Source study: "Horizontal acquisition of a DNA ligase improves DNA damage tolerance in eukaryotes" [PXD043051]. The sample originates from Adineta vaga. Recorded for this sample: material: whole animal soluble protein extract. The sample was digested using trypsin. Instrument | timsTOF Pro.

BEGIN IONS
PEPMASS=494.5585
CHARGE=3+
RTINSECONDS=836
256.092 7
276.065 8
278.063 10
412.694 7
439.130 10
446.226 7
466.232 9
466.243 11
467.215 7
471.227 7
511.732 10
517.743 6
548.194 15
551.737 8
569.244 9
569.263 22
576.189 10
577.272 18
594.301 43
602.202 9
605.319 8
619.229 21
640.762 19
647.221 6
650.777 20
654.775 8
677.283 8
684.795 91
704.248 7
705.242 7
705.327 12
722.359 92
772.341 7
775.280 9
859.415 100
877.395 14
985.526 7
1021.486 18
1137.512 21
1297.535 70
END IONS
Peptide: LAC[+57.0215]DYHQQQYR
How sure: 50%
Other candidates: IAC[+57.0215]DYHQQQYR, 50%
Peaks accounted for under the best match: 466.243 y3 | 594.301 y4 | 722.359 y5 | 859.415 y6 | 1137.512 y8 | 569.263 y8++ | 1297.535 y9 | 684.795 y10++ | 577.272 y4-NH3 | 705.327 y5-NH3 | 640.762 y9-NH3++ | 276.065 int(C[+57.0215]D) | 439.130 int(C[+57.0215]DY) | 576.189 int(C[+57.0215]DYH)